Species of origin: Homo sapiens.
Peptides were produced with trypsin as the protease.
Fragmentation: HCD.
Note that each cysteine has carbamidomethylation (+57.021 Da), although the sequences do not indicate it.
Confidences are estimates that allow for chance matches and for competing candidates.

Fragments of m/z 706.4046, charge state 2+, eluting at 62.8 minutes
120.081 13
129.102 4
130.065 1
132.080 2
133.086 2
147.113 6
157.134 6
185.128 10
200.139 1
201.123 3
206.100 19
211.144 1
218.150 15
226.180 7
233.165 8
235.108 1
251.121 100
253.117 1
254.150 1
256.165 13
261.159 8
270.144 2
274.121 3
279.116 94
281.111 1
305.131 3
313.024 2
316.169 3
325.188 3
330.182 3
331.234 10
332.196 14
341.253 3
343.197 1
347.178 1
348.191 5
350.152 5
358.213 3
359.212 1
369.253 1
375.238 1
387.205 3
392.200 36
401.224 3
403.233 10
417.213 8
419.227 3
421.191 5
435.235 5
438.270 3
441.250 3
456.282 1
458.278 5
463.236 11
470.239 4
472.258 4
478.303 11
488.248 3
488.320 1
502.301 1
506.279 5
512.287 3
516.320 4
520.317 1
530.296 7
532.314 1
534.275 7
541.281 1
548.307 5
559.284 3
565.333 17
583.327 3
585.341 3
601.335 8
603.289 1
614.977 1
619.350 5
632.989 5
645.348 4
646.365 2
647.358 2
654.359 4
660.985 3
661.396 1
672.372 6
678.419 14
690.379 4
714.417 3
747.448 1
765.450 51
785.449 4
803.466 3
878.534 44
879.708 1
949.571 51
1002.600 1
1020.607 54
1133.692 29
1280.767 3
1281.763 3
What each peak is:
imm F: 120.081
y1-H2O: 129.102
y1: 147.113
internal-LA-CO: 157.134
internal-LA: 185.128
y2-H2O: 200.139
y2-NH3: 201.123
y2: 218.150
internal-FL-CO: 233.165
internal-SF: 235.108
a2: 251.121
internal-LAA: 256.165
internal-FL: 261.159
b2: 279.116
internal-LSF-H2O: 330.182
y3: 331.234
internal-FLA: 332.196
internal-AALS: 343.197
internal-LSF: 348.191
b3: 392.200
internal-FLAA: 403.233
internal-SFIA: 419.227
b4: 463.236
y4: 478.303
a5: 506.279
b5: 534.275
y5-NH3: 548.307
y5: 565.333
b6: 647.358
y6-NH3: 661.396
y6: 678.419
y7: 765.450
y8: 878.534
y9: 949.571
y10-H2O: 1002.600
y10: 1020.607
y11: 1133.692
y12: 1280.767
y12 iso1: 1281.763
Hits:
  MFLAALSLSFIAK | very high, 99%
Modified residues: none; Intensity explained: 77%; Cleavages seen: 12 of 12; Protein: Solute carrier organic anion transporter family member 1B1 (SLCO1B1, Q9Y6L6); Observed mass: 1410.795 Da; Stretches of unproven order: none